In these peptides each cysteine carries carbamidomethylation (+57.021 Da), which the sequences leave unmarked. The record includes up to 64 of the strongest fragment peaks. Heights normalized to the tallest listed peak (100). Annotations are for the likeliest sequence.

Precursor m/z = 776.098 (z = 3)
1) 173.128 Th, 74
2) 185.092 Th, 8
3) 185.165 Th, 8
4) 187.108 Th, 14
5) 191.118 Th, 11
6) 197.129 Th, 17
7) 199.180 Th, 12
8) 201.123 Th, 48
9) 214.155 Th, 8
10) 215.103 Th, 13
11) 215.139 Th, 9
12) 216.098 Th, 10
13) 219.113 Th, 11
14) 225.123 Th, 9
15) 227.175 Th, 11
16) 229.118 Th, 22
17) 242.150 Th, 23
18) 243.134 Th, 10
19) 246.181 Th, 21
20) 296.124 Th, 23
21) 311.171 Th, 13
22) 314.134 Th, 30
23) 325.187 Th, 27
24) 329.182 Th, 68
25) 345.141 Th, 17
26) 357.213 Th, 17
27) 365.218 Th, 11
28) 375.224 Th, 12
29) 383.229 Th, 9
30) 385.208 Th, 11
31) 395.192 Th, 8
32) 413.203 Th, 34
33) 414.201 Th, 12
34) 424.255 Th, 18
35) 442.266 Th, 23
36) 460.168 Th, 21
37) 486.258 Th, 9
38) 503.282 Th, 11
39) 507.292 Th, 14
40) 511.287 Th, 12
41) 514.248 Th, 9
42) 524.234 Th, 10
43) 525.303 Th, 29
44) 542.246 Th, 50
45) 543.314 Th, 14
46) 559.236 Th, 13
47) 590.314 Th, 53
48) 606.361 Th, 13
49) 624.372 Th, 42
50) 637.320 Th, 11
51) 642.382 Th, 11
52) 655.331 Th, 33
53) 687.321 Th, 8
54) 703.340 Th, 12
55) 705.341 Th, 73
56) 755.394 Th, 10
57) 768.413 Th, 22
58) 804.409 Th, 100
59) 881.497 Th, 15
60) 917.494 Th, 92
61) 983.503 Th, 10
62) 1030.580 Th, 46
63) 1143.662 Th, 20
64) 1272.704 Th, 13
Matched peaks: 246.181 y2 +VK | 375.224 y3 +E | 503.282 y4 +Q | 590.314 y5 +S | 705.341 y6 +D | 804.409 y7 +V | 917.494 y8 +L | 1030.580 y9 +L | 1143.662 y10 +L | 1272.704 y11 +E | 201.123 b2 +SI | 329.182 b3 +Q | 442.266 b4 +L | 543.314 b5 +T | 642.382 b6 +V | 357.213 y3-H2O | 486.258 y4-NH3 | 311.171 b3-H2O | 424.255 b4-H2O | 525.303 b5-H2O | 624.372 b6-H2O | 173.128 a2 | 185.092 int(PS) | 187.108 int(VD-CO) | 197.129 int(VP) | 199.180 int(LL-CO) | 214.155 int(IQ-CO) | 215.103 int(VD) | 215.139 int(LT) | 216.098 int(SQ) | 225.123 int(EL-H2O) | 227.175 int(LL) | 229.118 int(EV) | 242.150 int(IQ) | 243.134 int(EL) | 296.124 int(PSE-H2O) | 314.134 int(PSE) | 345.141 int(SQE) | 385.208 int(TVPS) | 413.203 int(VPSE) | 460.168 int(DSQE) | 542.246 int(PSEVE) | 655.331 int(PSEVEL)
Matches: {"SIQLTVPSEVELLLVDSQEVK": "confident"}
Chemical formula: C103H176N24O36; Calculated mass: 2325.2679 Da; Matched intensity: 82%; Cleavages seen: 15 of 20; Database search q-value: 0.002; Precursor neutral mass: 2325.272 Da; Termini: one end was not made by the enzyme

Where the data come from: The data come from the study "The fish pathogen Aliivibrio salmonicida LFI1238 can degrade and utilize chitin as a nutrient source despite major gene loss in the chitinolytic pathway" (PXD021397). Biological source: Aliivibrio salmonicida LFI1238. Sample details: strain: LFI1238; medium: minimal medium with 1% beta-chitin as sole carbon source; time: mid-exponential phase. Protease for the digest: trypsin. Mass spectrometer: Q Exactive. Fragmentation method: HCD.